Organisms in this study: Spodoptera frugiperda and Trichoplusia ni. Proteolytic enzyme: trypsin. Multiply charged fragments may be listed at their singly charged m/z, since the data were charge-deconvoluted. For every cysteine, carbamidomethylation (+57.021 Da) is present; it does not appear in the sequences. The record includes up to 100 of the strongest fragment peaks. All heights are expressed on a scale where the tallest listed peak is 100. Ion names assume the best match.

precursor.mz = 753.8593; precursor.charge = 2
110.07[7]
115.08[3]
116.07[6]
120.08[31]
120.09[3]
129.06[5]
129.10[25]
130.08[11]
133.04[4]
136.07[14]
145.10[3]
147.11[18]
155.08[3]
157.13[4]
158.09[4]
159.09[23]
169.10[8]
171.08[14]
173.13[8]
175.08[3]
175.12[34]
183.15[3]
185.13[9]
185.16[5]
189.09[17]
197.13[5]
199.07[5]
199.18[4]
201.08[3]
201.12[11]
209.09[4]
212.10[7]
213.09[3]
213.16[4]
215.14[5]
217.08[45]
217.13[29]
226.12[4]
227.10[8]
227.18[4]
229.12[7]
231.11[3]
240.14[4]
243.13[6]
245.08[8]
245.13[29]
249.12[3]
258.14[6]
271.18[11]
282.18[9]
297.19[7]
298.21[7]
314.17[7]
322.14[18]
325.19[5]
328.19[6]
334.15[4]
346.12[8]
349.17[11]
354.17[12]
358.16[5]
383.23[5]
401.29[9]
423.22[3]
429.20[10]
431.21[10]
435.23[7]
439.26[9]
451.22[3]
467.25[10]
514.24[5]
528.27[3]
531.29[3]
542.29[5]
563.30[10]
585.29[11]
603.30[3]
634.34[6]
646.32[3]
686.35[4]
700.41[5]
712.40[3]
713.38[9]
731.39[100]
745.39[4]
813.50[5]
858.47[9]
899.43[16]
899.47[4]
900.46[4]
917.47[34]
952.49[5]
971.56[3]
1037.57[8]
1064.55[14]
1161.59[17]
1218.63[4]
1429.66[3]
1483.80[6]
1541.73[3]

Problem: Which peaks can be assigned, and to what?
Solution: 147.11 y1 +K, 349.17 y3 +SD, 563.30 y5 +LT, 634.34 y6 +A, 731.39 y7 +P, 917.47 y8 +W, 1064.55 y9 +F, 1161.59 y10 +P, 217.08 b2 +TD, 346.12 b3 +E, 130.08 y1-NH3, 713.38 y7-H2O, 899.47 y8-H2O, 900.46 y8-NH3, 199.07 b2-H2O, 189.09 a2, 282.18 int PAL, 383.23 int PALT, 431.21 int PFW, 585.29 int PALTSD, 120.08 F immonium, 159.09 W immonium

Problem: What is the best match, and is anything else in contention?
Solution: TDEPFWPALTSDK
How sure: very strong

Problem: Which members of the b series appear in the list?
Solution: b2 and b3.

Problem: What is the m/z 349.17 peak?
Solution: m/z 349.17 is due to y3, that is, the last 3 residues (SDK), charge 1+.

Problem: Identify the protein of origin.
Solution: Uncharacterized protein CG16817 (LOC118262383, A0A9R0CU79, Spodoptera frugiperda), residues 87 to 99.

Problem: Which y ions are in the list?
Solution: y1, y3, y5, y6, y7, y8, y9 and y10.